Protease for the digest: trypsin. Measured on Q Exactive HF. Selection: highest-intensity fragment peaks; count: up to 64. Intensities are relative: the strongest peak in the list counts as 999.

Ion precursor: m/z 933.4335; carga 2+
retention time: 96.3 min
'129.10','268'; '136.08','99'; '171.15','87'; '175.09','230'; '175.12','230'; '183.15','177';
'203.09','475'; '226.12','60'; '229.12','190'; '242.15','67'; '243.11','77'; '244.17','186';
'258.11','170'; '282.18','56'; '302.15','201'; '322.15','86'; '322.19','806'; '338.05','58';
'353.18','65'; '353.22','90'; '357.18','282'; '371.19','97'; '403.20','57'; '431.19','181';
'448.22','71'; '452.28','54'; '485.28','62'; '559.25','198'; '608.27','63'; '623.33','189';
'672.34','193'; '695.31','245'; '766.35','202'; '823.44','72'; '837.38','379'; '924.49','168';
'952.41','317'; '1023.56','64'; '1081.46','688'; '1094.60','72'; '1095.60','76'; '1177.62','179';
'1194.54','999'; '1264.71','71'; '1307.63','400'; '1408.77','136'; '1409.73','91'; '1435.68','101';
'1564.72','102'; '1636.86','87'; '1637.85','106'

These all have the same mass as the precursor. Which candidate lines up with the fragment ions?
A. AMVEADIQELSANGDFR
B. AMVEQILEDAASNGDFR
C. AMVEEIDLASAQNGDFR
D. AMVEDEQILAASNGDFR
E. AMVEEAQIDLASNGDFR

B
b and y ions matched in the spectrum: 9 for A, 17 for B, 8 for C, 11 for D and 10 for E.

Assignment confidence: very likely
Explained peaks: 175.12 y1 | 322.19 y2 | 608.27 y5 | 695.31 y6 | 766.35 y7 | 837.38 y8 | 952.41 y9 | 1081.46 y10 | 1194.54 y11 | 1307.63 y12 | 1435.68 y13 | 1564.72 y14 | 203.09 b2 | 302.15 b3 | 431.19 b4 | 559.25 b5 | 672.34 b6 | 175.09 a2 | 229.12 int(VE) | 242.15 int(QI) | 258.11 int(EQ) | 357.18 int(VEQ) | 371.19 int(EQI)